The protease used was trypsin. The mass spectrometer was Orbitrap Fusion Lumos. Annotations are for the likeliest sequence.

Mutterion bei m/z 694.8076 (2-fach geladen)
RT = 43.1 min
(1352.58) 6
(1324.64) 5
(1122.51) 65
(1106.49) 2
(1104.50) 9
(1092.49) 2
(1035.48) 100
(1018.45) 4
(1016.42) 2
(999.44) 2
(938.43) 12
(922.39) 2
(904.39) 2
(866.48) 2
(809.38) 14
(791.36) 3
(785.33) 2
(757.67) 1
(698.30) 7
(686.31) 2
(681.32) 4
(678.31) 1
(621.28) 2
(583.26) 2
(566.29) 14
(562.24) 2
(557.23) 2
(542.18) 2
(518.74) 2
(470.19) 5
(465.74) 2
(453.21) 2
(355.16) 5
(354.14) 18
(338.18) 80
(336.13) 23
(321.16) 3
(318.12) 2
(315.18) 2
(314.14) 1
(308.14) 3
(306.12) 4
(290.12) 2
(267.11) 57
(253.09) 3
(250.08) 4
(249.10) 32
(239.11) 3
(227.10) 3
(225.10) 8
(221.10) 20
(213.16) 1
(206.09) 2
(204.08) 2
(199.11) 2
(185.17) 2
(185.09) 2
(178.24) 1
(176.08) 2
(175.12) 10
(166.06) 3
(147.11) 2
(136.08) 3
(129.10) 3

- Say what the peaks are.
  175.12 (y1); 338.18 (y2); 453.21 (y3); 566.29 (y4); 681.32 (y5); 809.38 (y6); 938.43 (y7); 1035.48 (y8); 1122.51 (y9); 267.11 (b2); 354.14 (b3); 321.16 (y2-NH3); 1018.45 (y8-NH3); 1104.50 (y9-H2O); 621.28 (y10-H2O++); 249.10 (b2-H2O); 336.13 (b3-H2O); 239.11 (a2); 185.09 (internal-SP); 199.11 (internal-PE-CO); 225.10 (internal-HS); 227.10 (internal-PE); 314.14 (internal-SPE); 470.19 (internal-PEQD); 698.30 (internal-PEQDLD); 136.08 (imm Y)

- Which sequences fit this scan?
  EHSPEQDLDYR, near certain, 99%

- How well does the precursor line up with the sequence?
  Calculation gives m/z 694.8075, hence an error of +0.2 ppm.

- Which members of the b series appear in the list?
  b2 and b3.

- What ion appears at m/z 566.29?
  m/z 566.29 is y4: the last 4 residues (LDYR), charge 1+.